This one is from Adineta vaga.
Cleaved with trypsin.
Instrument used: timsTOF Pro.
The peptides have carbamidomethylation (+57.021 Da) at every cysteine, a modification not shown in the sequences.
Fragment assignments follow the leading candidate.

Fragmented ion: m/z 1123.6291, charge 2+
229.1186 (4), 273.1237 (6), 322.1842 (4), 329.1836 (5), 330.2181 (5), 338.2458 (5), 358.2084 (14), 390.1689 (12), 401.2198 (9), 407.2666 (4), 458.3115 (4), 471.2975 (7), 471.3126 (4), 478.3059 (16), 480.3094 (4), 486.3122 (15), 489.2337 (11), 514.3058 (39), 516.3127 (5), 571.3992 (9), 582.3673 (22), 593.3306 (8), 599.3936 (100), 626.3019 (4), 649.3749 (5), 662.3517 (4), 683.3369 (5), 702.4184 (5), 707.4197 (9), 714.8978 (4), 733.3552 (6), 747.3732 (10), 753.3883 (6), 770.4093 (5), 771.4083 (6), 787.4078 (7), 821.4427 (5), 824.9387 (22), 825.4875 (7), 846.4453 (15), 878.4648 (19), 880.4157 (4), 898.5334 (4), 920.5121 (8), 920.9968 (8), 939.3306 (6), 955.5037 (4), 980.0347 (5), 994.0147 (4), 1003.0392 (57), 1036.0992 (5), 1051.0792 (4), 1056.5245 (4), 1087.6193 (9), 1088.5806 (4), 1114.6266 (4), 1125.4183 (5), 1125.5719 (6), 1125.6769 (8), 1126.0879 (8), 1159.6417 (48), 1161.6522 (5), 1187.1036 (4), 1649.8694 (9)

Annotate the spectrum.
407.2666 -> y3 +FLK | 478.3059 -> y4 +A | 593.3306 -> y5 +D | 821.4427 -> y7 +DI | 878.4648 -> y8 +G | 1159.6417 -> y11 +PAI | 1003.0392 -> y18 2+ | 486.3122 -> b4 | 599.3936 -> b5 +I | 825.4875 -> b7 +PE | 1087.6193 -> b9 +YV | 920.5121 -> b17 2+ | 582.3673 -> b5-NH3 | 458.3115 -> a4 | 571.3992 -> a5 | 1114.6266 -> p-H2O 2+ | 229.1186 -> DI internal | 390.1689 -> PEY internal | 489.2337 -> PEYV internal | 747.3732 -> PFIPEY internal

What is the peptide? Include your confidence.
* LKPFIPEYVPAIGDIDAFLK	0.99